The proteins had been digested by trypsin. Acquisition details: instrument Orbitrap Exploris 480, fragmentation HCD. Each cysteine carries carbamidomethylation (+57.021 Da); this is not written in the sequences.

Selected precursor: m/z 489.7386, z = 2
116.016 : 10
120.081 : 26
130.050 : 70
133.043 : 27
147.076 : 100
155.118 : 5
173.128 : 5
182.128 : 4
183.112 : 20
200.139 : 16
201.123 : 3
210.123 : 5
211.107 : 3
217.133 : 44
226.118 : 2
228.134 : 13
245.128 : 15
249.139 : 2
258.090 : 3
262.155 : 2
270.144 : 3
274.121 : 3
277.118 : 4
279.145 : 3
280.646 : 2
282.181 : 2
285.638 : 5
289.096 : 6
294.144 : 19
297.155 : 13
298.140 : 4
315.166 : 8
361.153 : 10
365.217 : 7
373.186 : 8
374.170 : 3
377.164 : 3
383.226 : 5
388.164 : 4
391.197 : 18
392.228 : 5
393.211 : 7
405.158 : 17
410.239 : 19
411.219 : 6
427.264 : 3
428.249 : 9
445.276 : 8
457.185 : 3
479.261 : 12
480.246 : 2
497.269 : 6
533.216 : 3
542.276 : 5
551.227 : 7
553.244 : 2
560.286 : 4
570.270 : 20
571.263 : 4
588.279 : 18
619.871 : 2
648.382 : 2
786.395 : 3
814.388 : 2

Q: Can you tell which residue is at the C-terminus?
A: Glutamine, symbol Q.

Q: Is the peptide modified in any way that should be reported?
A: None.

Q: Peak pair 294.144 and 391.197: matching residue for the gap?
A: Spacing 97.053 -> proline (P), residue mass 97.053.

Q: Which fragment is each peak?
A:
120.081 → imm F
130.050 → y1-17
133.043 → imm C(cam)
147.076 → y1
173.128 → internal SI-28
183.112 → internal SI-18
200.139 → a2
201.123 → internal SI
210.123 → b2-18
211.107 → b2-17
217.133 → internal PF-28
228.134 → b2
245.128 → internal PF
258.090 → internal CP
274.121 → internal IC
277.118 → y2-17
294.144 → y2
297.155 → b3-18
298.140 → b3-17
315.166 → b3
361.153 → internal SIC
373.186 → y3-18
374.170 → y3-17
391.197 → y3
405.158 → internal CPF
410.239 → b4-18
411.219 → b4-17
428.249 → b4
533.216 → y4-18
551.227 → y4
560.286 → a5
570.270 → b5-18
588.279 → b5
814.388 → b7-18

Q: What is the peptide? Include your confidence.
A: QVSICPFQ (0.99)

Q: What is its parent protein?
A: Napin embryo-specific (P09893, Brassica napus), residues 170 to 177; it is shared, with other genes numbering 10.